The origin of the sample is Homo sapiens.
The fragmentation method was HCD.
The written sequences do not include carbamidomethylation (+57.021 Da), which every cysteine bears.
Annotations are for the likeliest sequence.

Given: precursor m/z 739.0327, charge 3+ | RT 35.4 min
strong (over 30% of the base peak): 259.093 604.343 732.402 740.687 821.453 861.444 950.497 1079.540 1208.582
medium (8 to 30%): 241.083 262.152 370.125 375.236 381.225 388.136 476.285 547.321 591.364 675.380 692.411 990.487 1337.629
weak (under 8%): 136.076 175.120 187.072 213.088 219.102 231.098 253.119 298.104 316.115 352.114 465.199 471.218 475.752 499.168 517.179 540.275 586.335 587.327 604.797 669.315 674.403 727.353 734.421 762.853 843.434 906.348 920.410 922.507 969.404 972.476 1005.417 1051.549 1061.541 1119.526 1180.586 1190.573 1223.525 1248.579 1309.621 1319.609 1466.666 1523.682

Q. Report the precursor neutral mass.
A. Using (m/z − 1.00728) × 3, the mass is 2214.076 Da.

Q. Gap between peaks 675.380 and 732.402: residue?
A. The residue mass of glycine (G) is 57.021, which matches the gap of 57.022.

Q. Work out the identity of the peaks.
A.
ion	m/z
y1	175.120
internal-EG	187.072
internal-TE-H2O	213.088
internal-TE	231.098
internal-EE-H2O	241.083
internal-EE	259.093
y2	262.152
internal-EEG-H2O	298.104
internal-EEG	316.115
internal-EEE-H2O	370.125
y3	375.236
b3-NH3	381.225
internal-EEE	388.136
b8-NH3^2	475.752
y4	476.285
internal-EEEE	517.179
b9-NH3^2	540.275
y5	547.321
y6-H2O	586.335
b5-NH3	591.364
y6	604.343
b10-NH3^2	604.797
b11-NH3^2	669.315
y7	675.380
b6-NH3	692.411
y8	732.402
b7-NH3	821.453
y9-H2O	843.434
y9	861.444
b8-NH3	950.497
y10-H2O	972.476
y10	990.487
b9-NH3	1079.540
y11	1119.526
b10-NH3	1208.582
y12	1248.579
b11-NH3	1337.629
b12-NH3	1466.666
b13-NH3	1523.682

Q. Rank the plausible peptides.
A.
1. QLRPLTEEEEEEGAGATLSR - 0.99

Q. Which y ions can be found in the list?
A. y1, y2, y3, y4, y5, y6, y7, y8, y9, y10, y11 and y12.

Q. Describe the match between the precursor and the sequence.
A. Calc. m/z 739.0327, error -0.1 ppm.